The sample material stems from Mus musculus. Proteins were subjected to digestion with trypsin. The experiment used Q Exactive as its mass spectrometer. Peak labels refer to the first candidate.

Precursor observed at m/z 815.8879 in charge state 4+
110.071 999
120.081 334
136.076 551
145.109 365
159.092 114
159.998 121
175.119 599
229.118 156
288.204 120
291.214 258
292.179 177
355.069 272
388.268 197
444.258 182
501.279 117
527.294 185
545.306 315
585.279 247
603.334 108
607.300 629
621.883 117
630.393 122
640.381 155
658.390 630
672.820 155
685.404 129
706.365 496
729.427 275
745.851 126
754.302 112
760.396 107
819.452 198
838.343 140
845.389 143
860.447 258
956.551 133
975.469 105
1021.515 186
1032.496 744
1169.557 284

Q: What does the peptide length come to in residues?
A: Residue count: 27.

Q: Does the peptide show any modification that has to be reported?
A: Yes, an iTRAQ 4-plex tag on the N-terminus.

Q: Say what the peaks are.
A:
- 110.07: H immonium
- 120.08: F immonium
- 136.08: Y immonium
- 145.11: intact tag
- 159.09: W immonium
- 175.12: y1
- 229.12: internal-EV
- 292.18: b1
- 527.29: y4-H2O
- 545.31: y4
- 585.28: y10++
- 607.30: b3
- 640.38: y5-H2O
- 658.39: y5
- 672.82: b10++
- 706.37: b4
- 745.85: y13++
- 819.45: b5
- 860.45: y7
- 975.47: y8
- 1021.52: b7
- 1032.50: y9
- 1169.56: y10

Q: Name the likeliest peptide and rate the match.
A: [iTRAQ4plex]-FWEVISDEHGIDPTGTYHGDSDLQLER (99%)

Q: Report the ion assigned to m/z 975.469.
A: You are looking at y8 at m/z 975.469, which corresponds to the last 8 residues (DSDLQLER), charge 1+.

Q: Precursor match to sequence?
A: Against the calculated m/z of 815.8868, the error is +1.4 ppm.